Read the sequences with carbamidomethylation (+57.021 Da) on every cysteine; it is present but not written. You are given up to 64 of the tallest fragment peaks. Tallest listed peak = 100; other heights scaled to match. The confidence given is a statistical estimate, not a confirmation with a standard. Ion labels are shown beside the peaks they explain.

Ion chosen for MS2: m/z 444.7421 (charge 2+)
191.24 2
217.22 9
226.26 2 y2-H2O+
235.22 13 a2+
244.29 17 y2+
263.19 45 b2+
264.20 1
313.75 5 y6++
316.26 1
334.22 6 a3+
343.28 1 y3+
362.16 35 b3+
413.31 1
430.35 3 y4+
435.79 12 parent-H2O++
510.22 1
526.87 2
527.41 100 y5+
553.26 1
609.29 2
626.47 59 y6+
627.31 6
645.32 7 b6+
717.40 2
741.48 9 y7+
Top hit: FDVPSVPK
Confidence: 0.99
Modified residues: none
Theoretical neutral mass: 887.4753 Da
Precursor error: -6.3 ppm
Intensity explained: 91%
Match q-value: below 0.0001
Protein match: TolA protein (AB1Y20_022937, A0AB34JES2)
Protein's organism: Prymnesium parvum
Observed mass: 887.470 Da
Order taken from the database: P7-K8

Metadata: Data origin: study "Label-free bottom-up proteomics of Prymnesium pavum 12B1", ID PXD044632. Sample: Prymnesium parvum. Experimental condition: strain: 12B1; material: lyophilized cell pellet; extract: tryptic peptides (urea/SDS lysate). Digestion: trypsin. Fragmentation was carried out by CID, with Orbitrap Fusion as the instrument. Low-resolution MS/MS; allow 0.5 m/z on fragment masses.